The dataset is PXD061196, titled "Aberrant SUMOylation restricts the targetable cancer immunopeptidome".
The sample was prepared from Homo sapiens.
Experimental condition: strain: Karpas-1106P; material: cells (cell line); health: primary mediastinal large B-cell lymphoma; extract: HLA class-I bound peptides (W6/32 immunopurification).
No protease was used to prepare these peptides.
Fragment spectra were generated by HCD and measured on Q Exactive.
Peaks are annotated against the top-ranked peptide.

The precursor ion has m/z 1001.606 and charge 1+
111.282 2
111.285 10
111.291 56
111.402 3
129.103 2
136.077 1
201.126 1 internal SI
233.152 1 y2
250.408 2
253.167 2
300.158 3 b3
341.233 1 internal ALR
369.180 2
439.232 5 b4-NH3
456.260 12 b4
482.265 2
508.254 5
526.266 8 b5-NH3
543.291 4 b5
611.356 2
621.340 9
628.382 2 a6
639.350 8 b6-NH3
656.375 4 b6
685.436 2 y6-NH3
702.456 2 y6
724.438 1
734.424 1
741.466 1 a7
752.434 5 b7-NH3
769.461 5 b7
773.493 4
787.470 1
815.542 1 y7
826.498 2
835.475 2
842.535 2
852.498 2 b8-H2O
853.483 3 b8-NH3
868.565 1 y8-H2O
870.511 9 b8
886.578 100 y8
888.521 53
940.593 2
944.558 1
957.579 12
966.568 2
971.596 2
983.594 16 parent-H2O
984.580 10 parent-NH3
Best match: DALRSILTI
ID confidence: secure
PTMs: none
Formula: C44H80N12O14
Matched intensity: 53%
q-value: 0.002
Protein: Methionine--tRNA ligase, cytoplasmic (MARS1, P56192)
Organism: Homo sapiens
Residues whose order the peaks leave open: none